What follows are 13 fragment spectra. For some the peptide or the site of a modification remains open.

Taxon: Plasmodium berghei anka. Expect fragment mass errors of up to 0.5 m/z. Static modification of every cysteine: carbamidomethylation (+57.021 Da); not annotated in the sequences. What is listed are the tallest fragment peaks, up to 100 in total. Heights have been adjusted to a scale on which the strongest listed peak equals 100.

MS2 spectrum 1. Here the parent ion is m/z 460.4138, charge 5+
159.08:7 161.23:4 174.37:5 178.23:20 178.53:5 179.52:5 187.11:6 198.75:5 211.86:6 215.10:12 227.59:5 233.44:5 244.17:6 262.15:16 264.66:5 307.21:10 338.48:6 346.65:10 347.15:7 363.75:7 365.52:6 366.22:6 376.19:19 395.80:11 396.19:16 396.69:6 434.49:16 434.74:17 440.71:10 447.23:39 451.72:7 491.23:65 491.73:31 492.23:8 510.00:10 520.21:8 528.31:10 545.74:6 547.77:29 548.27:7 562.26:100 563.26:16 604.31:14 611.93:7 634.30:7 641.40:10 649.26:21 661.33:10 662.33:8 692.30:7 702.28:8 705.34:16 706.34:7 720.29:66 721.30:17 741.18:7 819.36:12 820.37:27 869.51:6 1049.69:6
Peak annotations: 520.21 y4, 634.30 y5 +N, 491.73 y7 2+ +T[Phospho]S[Phospho], 215.10 b2 +IT, 396.19 b3 +T[Phospho], 491.23 b4-H2O, 649.26 b11-H2O 2+, 187.11 a2, 440.71 p-H3PO4 5+
Likeliest peptide: ITT[Phospho]IKHSIN[Deamidated]IIT[Phospho]S[Phospho]NPLYK selected as M+1
Estimated confidence: moderate
Measured neutral mass: 2297.033 Da (M+1 peak)

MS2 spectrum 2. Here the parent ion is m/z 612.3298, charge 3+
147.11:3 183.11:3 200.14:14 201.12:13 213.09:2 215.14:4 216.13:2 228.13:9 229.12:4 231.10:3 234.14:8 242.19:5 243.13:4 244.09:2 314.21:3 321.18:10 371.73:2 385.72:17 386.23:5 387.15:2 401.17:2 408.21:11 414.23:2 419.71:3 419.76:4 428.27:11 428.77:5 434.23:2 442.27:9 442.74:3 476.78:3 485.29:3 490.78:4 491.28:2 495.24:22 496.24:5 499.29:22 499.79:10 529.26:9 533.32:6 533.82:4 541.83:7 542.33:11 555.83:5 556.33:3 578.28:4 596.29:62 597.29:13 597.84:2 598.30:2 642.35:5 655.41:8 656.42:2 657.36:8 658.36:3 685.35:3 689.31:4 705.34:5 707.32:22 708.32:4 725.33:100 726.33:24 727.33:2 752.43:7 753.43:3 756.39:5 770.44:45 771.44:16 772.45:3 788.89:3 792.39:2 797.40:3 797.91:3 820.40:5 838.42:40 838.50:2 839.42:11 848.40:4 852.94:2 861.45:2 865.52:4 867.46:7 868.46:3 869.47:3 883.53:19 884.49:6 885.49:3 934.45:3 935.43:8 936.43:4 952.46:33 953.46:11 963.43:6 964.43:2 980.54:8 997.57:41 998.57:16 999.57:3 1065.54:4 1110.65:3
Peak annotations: 147.11 y1 +K, 725.33 y6, 838.42 y7 +I, 228.13 b2 +NI, 428.27 b4 +SL, 542.33 b5 +N, 657.36 b6 +N[Deamidated], 997.57 b9 +NII, 499.29 b9 2+, 1110.65 b10 +I, 707.32 y6-H2O, 655.41 y12-H3PO4 2+, 200.14 a2 or y2-H2O, 658.36 b6 iso1, 726.33 y6 iso1, 998.57 b9 iso1
Likeliest peptide: NISLNN[Deamidated]NIIIS[Phospho]NILAK
Estimated confidence: low
Lower-ranked matches: NISLNNN[Deamidated]IIIS[Phospho]NILAK (low); NISLN[Deamidated]NNIIIS[Phospho]NILAK (very low); N[Deamidated]ISLNNNIIIS[Phospho]NILAK (very low)
The doubt is over which residue is modified.
Measured neutral mass: 1833.968 Da

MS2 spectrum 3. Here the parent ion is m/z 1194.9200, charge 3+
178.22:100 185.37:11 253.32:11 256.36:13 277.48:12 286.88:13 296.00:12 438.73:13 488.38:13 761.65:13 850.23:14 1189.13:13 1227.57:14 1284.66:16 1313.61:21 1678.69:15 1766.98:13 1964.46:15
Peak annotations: no ion series assigned
Likeliest peptide: no confident match
Measured neutral mass: 3581.738 Da

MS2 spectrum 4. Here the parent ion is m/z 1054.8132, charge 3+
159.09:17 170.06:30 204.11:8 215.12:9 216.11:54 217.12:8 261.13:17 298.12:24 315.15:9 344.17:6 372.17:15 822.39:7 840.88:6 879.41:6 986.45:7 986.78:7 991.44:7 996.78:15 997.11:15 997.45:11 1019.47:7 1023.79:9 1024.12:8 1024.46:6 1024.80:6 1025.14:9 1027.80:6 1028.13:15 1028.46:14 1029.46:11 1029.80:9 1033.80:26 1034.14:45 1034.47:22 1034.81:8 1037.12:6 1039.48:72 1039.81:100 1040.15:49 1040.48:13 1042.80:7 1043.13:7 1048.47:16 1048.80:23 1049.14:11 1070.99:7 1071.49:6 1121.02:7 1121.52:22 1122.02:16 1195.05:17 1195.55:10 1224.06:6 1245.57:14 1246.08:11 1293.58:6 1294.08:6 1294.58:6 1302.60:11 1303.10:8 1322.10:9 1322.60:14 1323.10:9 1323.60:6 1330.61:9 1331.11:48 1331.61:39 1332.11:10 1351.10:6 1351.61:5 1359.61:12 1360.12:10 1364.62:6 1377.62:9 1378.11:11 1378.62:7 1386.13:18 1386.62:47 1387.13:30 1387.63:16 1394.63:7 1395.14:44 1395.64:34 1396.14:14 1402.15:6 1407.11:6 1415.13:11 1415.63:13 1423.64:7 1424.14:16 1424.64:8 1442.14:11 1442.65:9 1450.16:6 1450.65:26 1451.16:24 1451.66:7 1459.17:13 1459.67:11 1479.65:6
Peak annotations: no ion series assigned
Likeliest peptide: unidentified
Measured neutral mass: 3161.418 Da

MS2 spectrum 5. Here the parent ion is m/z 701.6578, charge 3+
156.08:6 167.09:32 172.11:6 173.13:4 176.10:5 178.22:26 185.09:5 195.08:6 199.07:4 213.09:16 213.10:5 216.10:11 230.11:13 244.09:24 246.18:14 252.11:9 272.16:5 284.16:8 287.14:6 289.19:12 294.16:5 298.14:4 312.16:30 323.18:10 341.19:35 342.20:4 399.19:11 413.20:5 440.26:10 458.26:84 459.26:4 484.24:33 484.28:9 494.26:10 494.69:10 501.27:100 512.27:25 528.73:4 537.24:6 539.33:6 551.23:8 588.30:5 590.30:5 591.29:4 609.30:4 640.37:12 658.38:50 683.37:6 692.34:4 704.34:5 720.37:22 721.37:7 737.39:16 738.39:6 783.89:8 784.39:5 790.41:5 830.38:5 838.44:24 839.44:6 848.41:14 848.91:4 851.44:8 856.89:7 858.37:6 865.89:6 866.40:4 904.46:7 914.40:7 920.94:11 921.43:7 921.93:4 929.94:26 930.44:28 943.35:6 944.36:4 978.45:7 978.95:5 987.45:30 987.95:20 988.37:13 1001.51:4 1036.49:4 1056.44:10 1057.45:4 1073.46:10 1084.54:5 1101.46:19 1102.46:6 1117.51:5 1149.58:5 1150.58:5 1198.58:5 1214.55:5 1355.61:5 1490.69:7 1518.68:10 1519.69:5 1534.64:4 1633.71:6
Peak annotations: 246.18 y2 +VK, 537.24 y4 +KY, 914.40 y7 +DVY, 1001.51 y8 +S, 501.27 y8 2+, 609.30 y10 2+ +TD, 987.45 b8, 494.26 b8 2+, 783.89 b13 2+, 978.95 b16 2+ +KYV, 683.37 y5-NH3, 341.19 b2-NH3
Likeliest peptide: NY[Phospho]LISTNTDSDVYKYVK
Estimated confidence: low
Lower-ranked matches: NYLIST[Phospho]NTDSDVYKYVK (very low); NYLISTNT[Phospho]DSDVYKYVK (very low); NYLIS[Phospho]TNTDSDVYKYVK (very low)
The doubt is over which residue is modified.
Measured neutral mass: 2101.952 Da

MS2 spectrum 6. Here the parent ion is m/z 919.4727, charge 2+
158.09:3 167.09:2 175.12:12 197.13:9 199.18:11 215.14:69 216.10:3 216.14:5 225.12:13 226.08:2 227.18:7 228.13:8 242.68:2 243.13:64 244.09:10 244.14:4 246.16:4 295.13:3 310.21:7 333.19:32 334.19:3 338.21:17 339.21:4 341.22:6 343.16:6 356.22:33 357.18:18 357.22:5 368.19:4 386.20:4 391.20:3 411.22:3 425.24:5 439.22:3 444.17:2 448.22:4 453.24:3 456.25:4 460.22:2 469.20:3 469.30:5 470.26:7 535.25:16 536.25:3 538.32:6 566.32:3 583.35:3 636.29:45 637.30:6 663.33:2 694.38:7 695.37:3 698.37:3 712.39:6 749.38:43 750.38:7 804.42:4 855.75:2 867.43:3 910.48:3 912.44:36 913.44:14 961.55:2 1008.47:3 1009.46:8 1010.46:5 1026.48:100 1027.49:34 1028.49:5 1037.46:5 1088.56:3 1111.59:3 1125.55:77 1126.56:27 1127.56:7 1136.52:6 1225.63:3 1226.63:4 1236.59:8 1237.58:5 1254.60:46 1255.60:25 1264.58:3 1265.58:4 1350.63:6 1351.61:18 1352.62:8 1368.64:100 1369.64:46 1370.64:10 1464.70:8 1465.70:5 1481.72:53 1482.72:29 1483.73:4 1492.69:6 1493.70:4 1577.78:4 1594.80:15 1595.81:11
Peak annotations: 175.12 y1 +R, 470.26 y3 +S[Phospho]Q, 583.35 y4 +I, 712.39 y5 +E, 1125.55 y9, 1226.63 y10 +T, 243.13 b2 +IE, 1368.64 b12, 158.09 y1-NH3, 1577.78 y13-H2O, 749.38 y13-H3PO4 2+, 225.12 b2-H2O, 1037.46 b9-H2O, 1350.63 b12-H2O, 1351.61 b12-NH3, 215.14 a2, 343.16 a3, 1352.62 b12-NH3 iso1, 1369.64 b12 iso1
Likeliest peptide: IEQKITQTLAEIS[Phospho]QR
Estimated confidence: very high
Backbone bonds with an ion: 7 of 14
Measured neutral mass: 1836.931 Da

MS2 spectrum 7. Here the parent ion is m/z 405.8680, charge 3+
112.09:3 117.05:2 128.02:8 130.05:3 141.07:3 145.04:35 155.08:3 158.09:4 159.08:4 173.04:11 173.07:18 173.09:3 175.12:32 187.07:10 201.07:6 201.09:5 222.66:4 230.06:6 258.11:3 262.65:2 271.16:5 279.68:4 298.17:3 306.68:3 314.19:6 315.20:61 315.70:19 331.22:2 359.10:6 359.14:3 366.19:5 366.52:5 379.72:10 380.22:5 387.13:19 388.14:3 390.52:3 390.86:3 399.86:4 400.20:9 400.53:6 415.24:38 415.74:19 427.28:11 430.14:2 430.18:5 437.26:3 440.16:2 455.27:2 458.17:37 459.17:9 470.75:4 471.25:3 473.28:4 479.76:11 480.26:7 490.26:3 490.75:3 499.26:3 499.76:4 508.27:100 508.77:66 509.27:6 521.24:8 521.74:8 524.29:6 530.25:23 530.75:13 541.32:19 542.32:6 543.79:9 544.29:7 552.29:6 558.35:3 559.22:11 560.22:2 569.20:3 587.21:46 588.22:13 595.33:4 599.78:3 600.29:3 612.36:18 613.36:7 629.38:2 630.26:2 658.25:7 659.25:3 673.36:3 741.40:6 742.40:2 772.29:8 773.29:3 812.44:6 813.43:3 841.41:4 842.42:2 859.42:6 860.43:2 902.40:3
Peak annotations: 175.12 y1 +R, 145.04 y2 2+ +I, 530.25 y4 +KN, 387.13 y6 2+ +NQ, 859.42 y7 +S, 521.24 b8 2+, 400.20 p-H2O 3+, 860.43 y7 iso1
Likeliest peptide: IY[Phospho]SNQKNIR
Estimated confidence: high
Backbone bonds with an ion: 5 of 8
Measured neutral mass: 1214.582 Da

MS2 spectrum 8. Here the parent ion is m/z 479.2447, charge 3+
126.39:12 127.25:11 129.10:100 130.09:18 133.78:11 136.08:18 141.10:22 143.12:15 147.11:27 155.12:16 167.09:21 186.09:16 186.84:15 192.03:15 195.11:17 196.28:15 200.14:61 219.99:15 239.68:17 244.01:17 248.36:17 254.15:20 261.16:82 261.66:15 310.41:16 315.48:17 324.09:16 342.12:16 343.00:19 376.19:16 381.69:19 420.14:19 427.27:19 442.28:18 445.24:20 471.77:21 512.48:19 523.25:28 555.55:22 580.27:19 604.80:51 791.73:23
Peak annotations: no ion series assigned
Likeliest peptide: unidentified
Measured neutral mass: 1434.712 Da

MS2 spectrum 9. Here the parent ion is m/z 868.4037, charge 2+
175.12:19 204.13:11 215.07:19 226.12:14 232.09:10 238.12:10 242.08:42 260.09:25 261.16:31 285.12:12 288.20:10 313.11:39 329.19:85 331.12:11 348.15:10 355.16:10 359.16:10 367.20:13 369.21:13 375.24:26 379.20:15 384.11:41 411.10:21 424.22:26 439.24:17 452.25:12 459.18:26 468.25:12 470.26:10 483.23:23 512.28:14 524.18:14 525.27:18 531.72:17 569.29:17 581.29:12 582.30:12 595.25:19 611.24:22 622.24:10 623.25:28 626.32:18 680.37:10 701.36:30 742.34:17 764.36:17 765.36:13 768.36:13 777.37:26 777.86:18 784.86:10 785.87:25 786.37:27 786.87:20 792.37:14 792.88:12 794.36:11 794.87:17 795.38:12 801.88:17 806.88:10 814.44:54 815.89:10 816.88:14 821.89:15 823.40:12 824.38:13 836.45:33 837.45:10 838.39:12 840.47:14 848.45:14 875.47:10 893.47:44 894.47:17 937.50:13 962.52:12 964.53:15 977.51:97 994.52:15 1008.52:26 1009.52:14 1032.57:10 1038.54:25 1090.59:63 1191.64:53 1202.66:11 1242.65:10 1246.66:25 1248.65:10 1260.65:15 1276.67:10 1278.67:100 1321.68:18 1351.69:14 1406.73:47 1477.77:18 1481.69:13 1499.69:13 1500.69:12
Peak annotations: no ion series assigned
Likeliest peptide: not identified
Measured neutral mass: 1734.793 Da

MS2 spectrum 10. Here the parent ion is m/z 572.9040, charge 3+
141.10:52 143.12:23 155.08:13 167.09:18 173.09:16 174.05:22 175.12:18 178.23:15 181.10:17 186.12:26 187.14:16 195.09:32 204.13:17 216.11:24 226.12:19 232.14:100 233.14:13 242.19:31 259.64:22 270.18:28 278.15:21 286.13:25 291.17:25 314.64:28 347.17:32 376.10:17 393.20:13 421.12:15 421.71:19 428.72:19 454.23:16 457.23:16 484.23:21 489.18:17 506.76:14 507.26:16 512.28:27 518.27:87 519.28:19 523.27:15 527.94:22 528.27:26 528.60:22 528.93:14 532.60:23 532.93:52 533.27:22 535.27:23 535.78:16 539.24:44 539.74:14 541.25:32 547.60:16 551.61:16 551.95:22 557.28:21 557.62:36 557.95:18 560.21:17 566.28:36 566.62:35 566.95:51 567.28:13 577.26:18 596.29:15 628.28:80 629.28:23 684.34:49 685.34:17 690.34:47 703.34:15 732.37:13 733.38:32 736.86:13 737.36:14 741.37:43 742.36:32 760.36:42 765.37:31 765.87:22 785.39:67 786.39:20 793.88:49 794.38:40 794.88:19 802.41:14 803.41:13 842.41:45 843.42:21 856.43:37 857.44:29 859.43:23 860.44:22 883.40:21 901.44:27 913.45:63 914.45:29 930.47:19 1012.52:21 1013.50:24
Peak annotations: no ion series assigned
Likeliest peptide: no peptide assigned
Measured neutral mass: 1715.690 Da

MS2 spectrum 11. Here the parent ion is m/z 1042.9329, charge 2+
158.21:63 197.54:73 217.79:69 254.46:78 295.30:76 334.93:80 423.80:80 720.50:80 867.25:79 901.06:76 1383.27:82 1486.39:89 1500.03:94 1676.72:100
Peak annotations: no ion series assigned
Likeliest peptide: unidentified
Measured neutral mass: 2083.851 Da

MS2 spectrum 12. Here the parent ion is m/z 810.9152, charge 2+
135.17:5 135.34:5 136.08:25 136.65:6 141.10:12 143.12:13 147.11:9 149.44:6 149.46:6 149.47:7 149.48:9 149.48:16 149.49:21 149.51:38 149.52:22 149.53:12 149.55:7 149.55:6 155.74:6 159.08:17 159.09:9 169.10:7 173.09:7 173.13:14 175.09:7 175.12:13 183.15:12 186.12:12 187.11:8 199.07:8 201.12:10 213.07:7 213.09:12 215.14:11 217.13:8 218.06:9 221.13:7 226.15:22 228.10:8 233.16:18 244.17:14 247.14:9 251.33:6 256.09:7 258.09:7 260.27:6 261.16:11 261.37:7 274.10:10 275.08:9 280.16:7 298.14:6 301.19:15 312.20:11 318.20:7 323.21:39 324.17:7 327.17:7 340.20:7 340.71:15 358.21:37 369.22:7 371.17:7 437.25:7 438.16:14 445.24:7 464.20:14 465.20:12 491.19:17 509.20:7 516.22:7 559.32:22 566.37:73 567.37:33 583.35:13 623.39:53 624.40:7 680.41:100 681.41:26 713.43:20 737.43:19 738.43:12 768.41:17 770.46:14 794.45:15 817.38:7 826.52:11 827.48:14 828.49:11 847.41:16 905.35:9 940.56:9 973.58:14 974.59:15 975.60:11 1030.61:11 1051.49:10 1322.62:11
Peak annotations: 147.11 y1 +K, 260.27 y2 +L, 559.32 y5 +VSL, 680.41 y11 2+, 244.17 b2-H2O, 358.21 b3-NH3, 583.35 b5-H2O
Likeliest peptide: NM[Oxidation]ILLIS[Phospho]T[Phospho]VSLLK
Estimated confidence: very low
Lower-ranked matches: NM[Oxidation]ILLIS[Phospho]TVS[Phospho]LLK (very low); NM[Oxidation]ILLIST[Phospho]VS[Phospho]LLK (very low)
The doubt is over which residue is modified.
Measured neutral mass: 1619.816 Da

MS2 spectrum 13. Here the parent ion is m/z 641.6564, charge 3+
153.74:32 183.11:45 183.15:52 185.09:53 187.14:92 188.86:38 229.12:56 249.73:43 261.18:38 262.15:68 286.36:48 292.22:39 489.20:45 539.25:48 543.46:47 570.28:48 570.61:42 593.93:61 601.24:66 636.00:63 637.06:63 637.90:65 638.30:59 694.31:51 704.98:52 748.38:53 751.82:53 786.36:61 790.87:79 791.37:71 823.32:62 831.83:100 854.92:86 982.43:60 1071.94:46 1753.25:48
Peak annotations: no ion series assigned
Likeliest peptide: not identified
Measured neutral mass: 1921.947 Da